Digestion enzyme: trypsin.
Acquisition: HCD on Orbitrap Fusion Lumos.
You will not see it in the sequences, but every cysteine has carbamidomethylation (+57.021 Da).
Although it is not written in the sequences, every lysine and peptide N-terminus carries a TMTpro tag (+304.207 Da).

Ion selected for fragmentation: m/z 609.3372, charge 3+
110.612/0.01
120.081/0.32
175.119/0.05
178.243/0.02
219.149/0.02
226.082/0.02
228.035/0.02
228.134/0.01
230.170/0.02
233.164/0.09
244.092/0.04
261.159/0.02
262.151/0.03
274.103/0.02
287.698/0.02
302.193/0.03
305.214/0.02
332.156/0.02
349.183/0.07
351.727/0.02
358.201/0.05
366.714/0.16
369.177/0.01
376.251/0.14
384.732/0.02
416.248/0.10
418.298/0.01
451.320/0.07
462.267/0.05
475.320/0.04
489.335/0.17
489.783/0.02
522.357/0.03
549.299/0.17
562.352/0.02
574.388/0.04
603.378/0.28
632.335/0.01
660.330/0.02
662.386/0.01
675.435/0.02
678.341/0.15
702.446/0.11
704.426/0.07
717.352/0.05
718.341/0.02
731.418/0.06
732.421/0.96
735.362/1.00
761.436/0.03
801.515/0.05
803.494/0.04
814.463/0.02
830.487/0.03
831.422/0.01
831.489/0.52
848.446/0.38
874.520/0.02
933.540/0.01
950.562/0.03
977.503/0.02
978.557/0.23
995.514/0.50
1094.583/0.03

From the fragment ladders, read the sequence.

The precursor's neutral mass is 1824.990 Da, given m/z 609.3372 and charge 3+.

y series, C-terminal residue first, counted from water plus a proton (19.018):
y1 175.119: +156.101 = R
y2 262.151: +87.032 = S
y3 349.183: +87.032 = S
y4 462.267: +113.084 = L/I
y5 549.299: +87.032 = S
y6 678.341: +129.042 = E
y7 735.362: +57.021 = G
y8 848.446: +113.084 = L/I
y9 995.514: +147.068 = F
y10 1094.583: +99.069 = V
Going from the last y ion to the whole peptide (MH+): 731.41 = an open gap

The b ions, taken from the N-terminus, build up from a proton (1.007):
b1 376.251: +375.244 = A with the terminal +304.21
b2 489.335: +113.084 = L/I
b3 603.378: +114.043 = N
b4 732.421: +129.043 = E
b5 831.489: +99.068 = V
b6 978.557: +147.068 = F

The sequence assigned to this spectrum is ALNEVFIGESLSSR, and its computed mass is 1824.991 Da. The mass differences alone cannot distinguish L from I.

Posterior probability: 0.99
Interpreted peaks: [(735.362, "y7"), (732.421, "b4"), (831.489, "b5"), (995.514, "y9"), (848.446, "y8"), (120.081, "immonium F"), (603.378, "b3"), (978.557, "b6"), (549.299, "y5"), (489.335, "b2"), (678.341, "y6"), (376.251, "b1"), (233.164, "internal FI-CO"), (349.183, "y3"), (704.426, "a4"), (462.267, "y4"), (717.352, "y7-H2O"), (175.119, "y1"), (803.494, "a5"), (244.092, "internal NE"), (262.151, "y2"), (1094.583, "y10"), (950.562, "a6"), (261.159, "internal FI"), (332.156, "y3-NH3"), (305.214, "intact tag"), (718.341, "y7-NH3"), (226.082, "internal NE-H2O"), (814.463, "b5-NH3"), (274.103, "internal GES"), (977.503, "y9-H2O"), (660.330, "y6-H2O"), (831.422, "y8-NH3"), (228.134, "internal LN")]